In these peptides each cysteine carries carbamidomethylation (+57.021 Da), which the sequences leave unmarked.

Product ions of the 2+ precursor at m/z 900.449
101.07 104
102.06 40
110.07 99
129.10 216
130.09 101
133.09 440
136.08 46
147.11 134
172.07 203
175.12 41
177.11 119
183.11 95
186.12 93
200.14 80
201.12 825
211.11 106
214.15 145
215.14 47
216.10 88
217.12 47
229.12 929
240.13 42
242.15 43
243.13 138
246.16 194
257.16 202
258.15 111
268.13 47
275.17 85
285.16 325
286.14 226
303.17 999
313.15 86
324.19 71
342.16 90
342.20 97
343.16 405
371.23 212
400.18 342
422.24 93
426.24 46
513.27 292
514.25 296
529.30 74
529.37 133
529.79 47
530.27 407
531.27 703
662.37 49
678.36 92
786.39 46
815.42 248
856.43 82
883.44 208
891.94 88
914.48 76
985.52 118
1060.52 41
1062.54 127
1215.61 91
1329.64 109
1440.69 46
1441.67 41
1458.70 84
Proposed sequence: EVIENTEAVHQQFQK
Assignment confidence: secure, 99%
Modifications: none | Chemical formula: C78H122N22O27 | Intensity explained: 37% | Bonds covered: 11 of 14 | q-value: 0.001 | Order not fixed by the main ion series: E1-V2, T6-E7
Peak identities:
101.07 104 Q immonium
102.06 40 a1+
110.07 99 H immonium
129.10 216 y1-H2O+
130.09 101 y1-NH3+
133.09 440 unknown
136.08 46 unknown
147.11 134 y1+
172.07 203 unknown
175.12 41 unknown
177.11 119 unknown
183.11 95 unknown
186.12 93 unknown
200.14 80 unknown
201.12 825 a2+
211.11 106 b2-H2O+
214.15 145 unknown
215.14 47 unknown
216.10 88 unknown
217.12 47 unknown
229.12 929 b2+
240.13 42 unknown
242.15 43 unknown
243.13 138 unknown
246.16 194 unknown
257.16 202 y2-H2O+
258.15 111 y2-NH3+
268.13 47 unknown
275.17 85 y2+
285.16 325 unknown
286.14 226 unknown
303.17 999 unknown
313.15 86 unknown
324.19 71 b3-H2O+
342.16 90 unknown
342.20 97 b3+
343.16 405 unknown
371.23 212 unknown
400.18 342 unknown
422.24 93 y3+
426.24 46 unknown
513.27 292 unknown
514.25 296 unknown
529.30 74 unknown
529.37 133 unknown
529.79 47 unknown
530.27 407 unknown
531.27 703 unknown
662.37 49 unknown
678.36 92 y5+
786.39 46 y13++
815.42 248 y6+
856.43 82 unknown
883.44 208 unknown
891.94 88 precursor-NH3++
914.48 76 y7+
985.52 118 y8+
1060.52 41 unknown
1062.54 127 unknown
1215.61 91 y10+
1329.64 109 y11+
1440.69 46 y12-H2O+
1441.67 41 y12-NH3+
1458.70 84 y12+

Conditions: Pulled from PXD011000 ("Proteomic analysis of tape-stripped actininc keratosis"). Taxonomy: Homo sapiens. Recorded for this sample: material: skin stratum corneum (tape strip); clinical group: actinic keratosis lesion. The digest was prepared with trypsin. The peptide ions were fragmented by HCD; the mass spectrometer was Q Exactive.